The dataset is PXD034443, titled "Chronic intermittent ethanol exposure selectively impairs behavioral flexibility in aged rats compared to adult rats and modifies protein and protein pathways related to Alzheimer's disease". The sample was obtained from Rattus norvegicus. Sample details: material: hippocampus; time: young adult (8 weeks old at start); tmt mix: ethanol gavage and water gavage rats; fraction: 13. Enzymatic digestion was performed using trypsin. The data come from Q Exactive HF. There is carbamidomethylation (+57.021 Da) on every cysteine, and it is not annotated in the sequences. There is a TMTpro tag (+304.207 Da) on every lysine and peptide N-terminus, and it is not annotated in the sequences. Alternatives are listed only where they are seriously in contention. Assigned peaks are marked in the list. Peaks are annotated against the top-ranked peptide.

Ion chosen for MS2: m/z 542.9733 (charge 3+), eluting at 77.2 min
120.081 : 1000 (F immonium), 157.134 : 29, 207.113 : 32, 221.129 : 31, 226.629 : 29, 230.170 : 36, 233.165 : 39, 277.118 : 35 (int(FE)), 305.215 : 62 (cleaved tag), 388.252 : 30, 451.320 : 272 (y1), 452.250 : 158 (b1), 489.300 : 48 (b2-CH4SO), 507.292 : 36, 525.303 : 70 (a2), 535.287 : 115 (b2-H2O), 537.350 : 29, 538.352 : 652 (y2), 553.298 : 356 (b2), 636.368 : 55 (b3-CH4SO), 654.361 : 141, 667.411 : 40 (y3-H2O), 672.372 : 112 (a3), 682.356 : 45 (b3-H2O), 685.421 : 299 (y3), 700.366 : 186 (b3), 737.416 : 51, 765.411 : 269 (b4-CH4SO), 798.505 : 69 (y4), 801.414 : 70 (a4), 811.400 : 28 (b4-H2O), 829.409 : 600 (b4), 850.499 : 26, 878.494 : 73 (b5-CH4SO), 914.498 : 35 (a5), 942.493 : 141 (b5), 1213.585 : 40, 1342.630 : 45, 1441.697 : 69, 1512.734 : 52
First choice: M[Oxidation]TFELFSK
Estimated confidence: very strong, 99%
Modified residues: oxidation on M1
Theoretical neutral mass: 1625.8984 Da
Precursor mass error: -0.2 ppm
Bonds covered: 7 of 7
Source protein: Glutathione S-transferase omega-1 (Gsto1, Q9Z339)
Position in protein: 115-122
Organism: Rattus norvegicus
Order not fixed by the main ion series: none